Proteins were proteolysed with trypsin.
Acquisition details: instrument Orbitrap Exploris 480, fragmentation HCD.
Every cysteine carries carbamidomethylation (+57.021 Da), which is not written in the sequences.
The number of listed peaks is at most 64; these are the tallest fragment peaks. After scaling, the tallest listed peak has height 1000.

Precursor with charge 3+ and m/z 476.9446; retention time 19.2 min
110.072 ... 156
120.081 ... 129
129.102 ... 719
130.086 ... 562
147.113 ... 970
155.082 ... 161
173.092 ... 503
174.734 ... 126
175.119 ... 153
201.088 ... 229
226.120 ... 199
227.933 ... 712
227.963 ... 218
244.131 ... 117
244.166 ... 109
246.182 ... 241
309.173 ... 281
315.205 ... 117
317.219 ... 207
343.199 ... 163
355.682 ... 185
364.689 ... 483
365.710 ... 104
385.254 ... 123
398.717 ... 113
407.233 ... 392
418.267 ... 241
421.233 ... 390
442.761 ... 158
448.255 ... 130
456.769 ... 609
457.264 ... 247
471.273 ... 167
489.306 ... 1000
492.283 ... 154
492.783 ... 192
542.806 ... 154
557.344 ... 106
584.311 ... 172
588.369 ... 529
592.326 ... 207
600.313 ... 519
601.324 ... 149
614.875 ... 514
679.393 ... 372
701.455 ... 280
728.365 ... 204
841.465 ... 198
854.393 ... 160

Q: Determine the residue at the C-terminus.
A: It is lysine (K).

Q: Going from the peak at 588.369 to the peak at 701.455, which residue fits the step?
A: Here the gap is 113.086, a match for leucine or isoleucine (L/I) with its residue mass of 113.084.

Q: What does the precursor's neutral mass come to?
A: Mass (neutral) 1427.812 Da, computed as (m/z − 1.00728) × 3.

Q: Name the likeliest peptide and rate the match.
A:
* AEDRKQLVATAVK (high)

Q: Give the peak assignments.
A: 147.113 (y_1), 246.182 (y_2), 317.219 (y_3), 418.267 (y_4), 489.306 (y_5), 588.369 (y_6), 701.455 (y_7), 614.875 (y_11^2), 679.393 (y_12^2), 201.088 (b_2), 600.313 (b_5), 728.365 (b_6), 364.689 (b_6^2), 841.465 (b_7), 421.233 (b_7^2), 592.326 (b_11^2), 129.102 (y_1-H2O), 130.086 (y_1-NH3), 355.682 (b_6-H2O^2), 173.092 (a_2), 471.273 (prec-NH3^3), 226.120 (int(ATA-H2O)), 244.131 (int(ATA)), 343.199 (int(VATA))

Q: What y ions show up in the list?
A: y1, y2, y3, y4, y5, y6, y7, y11 and y12.

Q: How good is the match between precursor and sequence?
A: A theoretical m/z of 476.9438 puts the error at +1.6 ppm.

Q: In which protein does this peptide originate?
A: Dehydrogenase/reductase SDR family member 4 (LOC101708169, A0AAX6RNX4, Heterocephalus glaber), residues 94 to 106; it is shared, with other genes numbering 1.

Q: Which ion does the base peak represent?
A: m/z 489.306: y_5, the last 5 residues (ATAVK), charge 1+.